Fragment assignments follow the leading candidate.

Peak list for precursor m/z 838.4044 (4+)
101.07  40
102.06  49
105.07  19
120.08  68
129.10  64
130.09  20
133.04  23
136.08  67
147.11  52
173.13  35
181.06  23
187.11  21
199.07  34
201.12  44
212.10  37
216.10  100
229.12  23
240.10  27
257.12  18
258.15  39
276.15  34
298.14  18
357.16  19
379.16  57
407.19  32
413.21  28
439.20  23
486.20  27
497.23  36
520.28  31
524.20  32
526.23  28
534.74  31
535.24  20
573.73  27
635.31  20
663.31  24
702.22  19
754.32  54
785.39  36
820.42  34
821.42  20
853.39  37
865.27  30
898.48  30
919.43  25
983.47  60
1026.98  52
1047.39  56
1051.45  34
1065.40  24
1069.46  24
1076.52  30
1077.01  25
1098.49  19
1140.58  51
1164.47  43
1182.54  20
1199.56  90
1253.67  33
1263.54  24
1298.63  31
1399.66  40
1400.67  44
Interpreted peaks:
101.07,imm. Q
102.06,imm. E
120.08,imm. F
129.10,y1-H2O
130.09,y1-NH3
133.04,imm. C(cam)
136.08,imm. Y
147.11,y1
173.13,SL-CO internal
187.11,VS internal
201.12,SL internal
216.10,SQ internal
229.12,VE internal
240.10,b2-NH3
257.12,b2
258.15,y2-H2O
276.15,y2
357.16,PC[Carbamidomethyl]V internal
379.16,SQY internal
407.19,y3
439.20,QYF internal
486.20,EPC[Carbamidomethyl]V internal
497.23,b4-NH3
520.28,y4
526.23,SQYF internal
534.74,b9-H2O++
535.24,b9-NH3++
635.31,y5
754.32,b6-NH3
820.42,y7
853.39,b7-NH3
919.43,y15++
983.47,y8
1026.98,b17++
1069.46,b9-NH3
1076.52,b18++
1098.49,y9
1182.54,b10-NH3
1199.56,b10
1298.63,b11
1399.66,y12
1400.67,y12 isotope
What it could be:
1. [Carbamidomethyl]-QAKEPC[Carbamidomethyl]VESLVSQYFQTVTDYGKDLMEK (0.25)
2. QAK[Carbamidomethyl]EPC[Carbamidomethyl]VESLVSQYFQTVTDYGKDLMEK (0.10)
3. QAKE[Carbamidomethyl]PC[Carbamidomethyl]VESLVSQYFQTVTDYGKDLMEK (0.05)

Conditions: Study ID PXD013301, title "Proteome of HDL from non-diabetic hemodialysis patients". Origin (species): Homo sapiens. Conditions of this sample: material: HDL from plasma; clinical group: hemodialysis, non-diabetic. enzyme=trypsin. Instrument used: Q Exactive.